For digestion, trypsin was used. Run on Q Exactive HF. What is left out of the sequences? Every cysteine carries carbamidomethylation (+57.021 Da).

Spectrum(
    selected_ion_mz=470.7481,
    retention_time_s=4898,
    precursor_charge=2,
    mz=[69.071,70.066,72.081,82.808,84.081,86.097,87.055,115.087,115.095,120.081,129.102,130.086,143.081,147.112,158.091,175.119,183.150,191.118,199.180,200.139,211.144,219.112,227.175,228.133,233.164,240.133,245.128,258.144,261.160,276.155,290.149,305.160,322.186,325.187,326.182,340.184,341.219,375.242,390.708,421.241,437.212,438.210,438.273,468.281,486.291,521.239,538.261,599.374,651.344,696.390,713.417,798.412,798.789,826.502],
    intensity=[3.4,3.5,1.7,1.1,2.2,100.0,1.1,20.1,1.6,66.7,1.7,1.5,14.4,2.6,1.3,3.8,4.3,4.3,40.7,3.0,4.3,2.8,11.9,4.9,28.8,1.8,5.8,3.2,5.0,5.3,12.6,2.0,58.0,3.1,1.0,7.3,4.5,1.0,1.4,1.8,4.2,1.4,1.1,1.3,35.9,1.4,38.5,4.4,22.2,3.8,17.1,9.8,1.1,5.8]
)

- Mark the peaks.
  175.12 is y1 +R, 322.19 is y2 +F, 437.21 is y3 +D, 538.26 is y4 +T, 651.34 is y5 +I, 798.41 is y6 +F, 143.08 is b2 +AA, 290.15 is b3 +F, 158.09 is y1-NH3, 305.16 is y2-NH3, 521.24 is y4-NH3, 390.71 is y6-H2O++, 115.09 is a2, 191.12 is AF-CO internal, 219.11 is AF internal, 233.16 is FI-CO internal, 261.16 is FI internal, 86.10 is immonium L/I, 120.08 is immonium F

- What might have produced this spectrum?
  AAFITDFR [very strong]

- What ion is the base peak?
  For m/z 86.097, the assignment is immonium L/I: the immonium ion of leucine or isoleucine.

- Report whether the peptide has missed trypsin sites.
  There are none.

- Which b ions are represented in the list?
  b2 and b3.